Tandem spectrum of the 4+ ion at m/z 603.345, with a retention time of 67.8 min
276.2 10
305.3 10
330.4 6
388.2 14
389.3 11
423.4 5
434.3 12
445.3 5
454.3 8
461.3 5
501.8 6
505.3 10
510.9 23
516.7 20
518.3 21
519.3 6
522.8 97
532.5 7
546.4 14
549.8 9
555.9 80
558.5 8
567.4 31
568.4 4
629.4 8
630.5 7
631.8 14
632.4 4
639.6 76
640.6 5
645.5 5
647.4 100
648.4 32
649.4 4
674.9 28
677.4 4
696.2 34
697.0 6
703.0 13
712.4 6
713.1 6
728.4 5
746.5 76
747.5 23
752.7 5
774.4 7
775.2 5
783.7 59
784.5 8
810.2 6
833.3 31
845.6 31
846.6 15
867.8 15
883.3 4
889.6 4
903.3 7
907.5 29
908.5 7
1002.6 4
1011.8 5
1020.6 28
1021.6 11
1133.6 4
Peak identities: y2 +TR at 276.2; y3 +L at 389.3; y4 +E at 518.3; y5 +E at 647.4; y6 +V at 746.5; y7 +V at 845.6; y7++ at 423.4; y8++ +K[iTRAQ8plex] at 639.6; y9++ +I at 696.2; y10++ +L at 752.7; y11++ +D at 810.2; y12++ +D at 867.8; y13++ +A at 903.3; b1 +[iTRAQ8plex]-E at 434.3; b2 +A at 505.3; b4 +TA at 677.4; b6 +DD at 907.5; b6++ at 454.3; b7 +L at 1020.6; b7++ at 510.9; b8 +I at 1133.6; b8++ at 567.4; b9++ +K[iTRAQ8plex] at 783.7; b10++ +V at 833.3; b13++ +VEE at 1011.8; y5-H2O at 629.4; y6-H2O at 728.4; b6-H2O at 889.6; b8-H2O++ at 558.5; y4 isotope at 519.3; y5 isotope at 648.4; y6 isotope at 747.5; y7 isotope at 846.6; b6 isotope at 908.5; b7 isotope at 1021.6
Leading candidate: [iTRAQ8plex]-EATADDLIK[iTRAQ8plex]VVEELTR
Certainty: 99%
Modifications: an iTRAQ 8-plex tag on the N-terminus and an iTRAQ 8-plex tag on K9 | Calculated mass: 2409.3576 Da | Cleavages seen: 14 of 15 | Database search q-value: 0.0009 | Precursor neutral mass: 2409.351 Da

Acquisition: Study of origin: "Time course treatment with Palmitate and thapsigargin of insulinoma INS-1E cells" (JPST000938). The sample material stems from Rattus rattus. Sample conditions: material: INS-1E insulinoma cells; strain: INS-1E. Proteolysis was carried out with trypsin. Instrument and fragmentation method: LTQ Orbitrap Velos, CID. The fragment scans are low resolution (about ±0.5 m/z).